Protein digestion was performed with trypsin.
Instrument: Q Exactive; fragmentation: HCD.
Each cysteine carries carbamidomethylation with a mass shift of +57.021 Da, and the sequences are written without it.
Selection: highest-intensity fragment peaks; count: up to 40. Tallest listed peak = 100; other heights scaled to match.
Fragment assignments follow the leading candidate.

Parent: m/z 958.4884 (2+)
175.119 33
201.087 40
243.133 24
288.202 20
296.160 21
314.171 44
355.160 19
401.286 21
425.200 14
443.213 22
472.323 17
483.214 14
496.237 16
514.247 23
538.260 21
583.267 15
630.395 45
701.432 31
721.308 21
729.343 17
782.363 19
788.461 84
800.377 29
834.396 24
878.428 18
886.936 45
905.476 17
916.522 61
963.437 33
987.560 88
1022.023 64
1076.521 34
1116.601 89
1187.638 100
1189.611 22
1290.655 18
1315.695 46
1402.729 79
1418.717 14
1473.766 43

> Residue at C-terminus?
It is arginine (R).

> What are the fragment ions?
175.119,y1
288.202,y2
401.286,y3
472.323,y4
630.395,y6
701.432,y7
788.461,y8
916.522,y9
987.560,y10
1116.601,y11
1187.638,y12
1315.695,y13
1402.729,y14
1473.766,y15
201.087,b2
314.171,b3
443.213,b4
514.247,b5
729.343,b7
800.377,b8
296.160,b3-H2O
425.200,b4-H2O
496.237,b5-H2O
583.267,b6-H2O
782.363,b8-H2O
243.133,int(LE)

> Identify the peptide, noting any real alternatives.
EALEASQAEAQSAGTALLR - confident, 99%